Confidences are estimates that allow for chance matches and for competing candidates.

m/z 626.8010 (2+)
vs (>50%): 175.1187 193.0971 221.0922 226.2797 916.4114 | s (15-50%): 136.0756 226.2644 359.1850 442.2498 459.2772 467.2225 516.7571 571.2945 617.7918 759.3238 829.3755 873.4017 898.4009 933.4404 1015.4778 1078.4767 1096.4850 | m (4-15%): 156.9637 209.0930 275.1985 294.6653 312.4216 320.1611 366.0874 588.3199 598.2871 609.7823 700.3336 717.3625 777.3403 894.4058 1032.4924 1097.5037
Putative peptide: GYVSEEEAGRR
Posterior probability: 99%
Formula: C51H81N17O20
Intensity explained: 71%
Bonds covered: 7 of 10
Protein match: Protochlorophyllide reductase, chloroplastic (PORA, Q39617)
Species: Chlamydomonas reinhardtii
Stretches of unproven order: S4-E5, A8-R10
Assigned peaks: 136.0756: immonium Y; 175.1187: y1; 193.0971: a2; 221.0922: b2; 294.6653: y5++; 320.1611: b3; 359.1850: y6++; 442.2498: y4-NH3; 459.2772: y4; 467.2225: y8++; 516.7571: y9++; 571.2945: y5-NH3; 588.3199: y5; 598.2871: y10++; 617.7918: p-H2O++; 700.3336: y6-NH3; 717.3625: y6; 829.3755: y7-NH3; 916.4114: y8-NH3; 933.4404: y8; 1015.4778: y9-NH3; 1078.4767: b10

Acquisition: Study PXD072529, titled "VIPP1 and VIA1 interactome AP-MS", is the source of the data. The study covers Synechocystis sp. PCC 6803 and Chlamydomonas reinhardtii. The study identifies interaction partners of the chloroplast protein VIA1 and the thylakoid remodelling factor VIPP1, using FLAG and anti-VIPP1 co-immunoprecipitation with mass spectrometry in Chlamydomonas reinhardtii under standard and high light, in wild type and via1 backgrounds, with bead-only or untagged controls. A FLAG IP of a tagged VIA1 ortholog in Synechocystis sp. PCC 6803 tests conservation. Recorded for this sample: extract: co-immunoprecipitation eluate, in-gel trypsin digest. enzyme=trypsin. Fragmented using HCD.